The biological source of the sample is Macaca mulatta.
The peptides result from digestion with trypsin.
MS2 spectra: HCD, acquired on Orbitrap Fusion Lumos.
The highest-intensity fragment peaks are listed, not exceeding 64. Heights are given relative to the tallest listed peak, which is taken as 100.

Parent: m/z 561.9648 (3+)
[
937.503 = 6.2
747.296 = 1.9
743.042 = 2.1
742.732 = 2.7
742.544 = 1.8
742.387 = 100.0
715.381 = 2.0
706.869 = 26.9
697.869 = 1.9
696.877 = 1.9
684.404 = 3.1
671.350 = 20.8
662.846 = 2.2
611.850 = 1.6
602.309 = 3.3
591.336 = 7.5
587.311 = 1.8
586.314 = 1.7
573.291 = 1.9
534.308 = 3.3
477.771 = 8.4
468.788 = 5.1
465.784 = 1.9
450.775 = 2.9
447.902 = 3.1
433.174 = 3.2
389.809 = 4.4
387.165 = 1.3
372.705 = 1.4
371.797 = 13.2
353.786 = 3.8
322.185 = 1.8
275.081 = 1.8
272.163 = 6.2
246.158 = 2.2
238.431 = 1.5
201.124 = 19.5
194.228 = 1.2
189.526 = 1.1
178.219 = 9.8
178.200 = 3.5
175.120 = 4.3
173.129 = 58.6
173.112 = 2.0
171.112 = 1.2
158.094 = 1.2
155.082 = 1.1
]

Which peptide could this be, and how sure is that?
1. TVAAC[Carbamidomethyl]NLPIVRGPC[Carbamidomethyl]R	99%

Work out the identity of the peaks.
155.082 -> GP internal, 158.094 -> y1-NH3, 171.112 -> VA internal, 173.129 -> a2, 175.120 -> y1, 201.124 -> b2, 272.163 -> b3, 275.081 -> C[Carbamidomethyl]N internal, 372.705 -> y6++, 477.771 -> y8++, 534.308 -> y9++, 591.336 -> y10++, 671.350 -> y11++, 706.869 -> y12++, 742.387 -> y13++, 937.503 -> y8-NH3

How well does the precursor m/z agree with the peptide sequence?
Against the calculated m/z of 561.9642, the error is +1.0 ppm.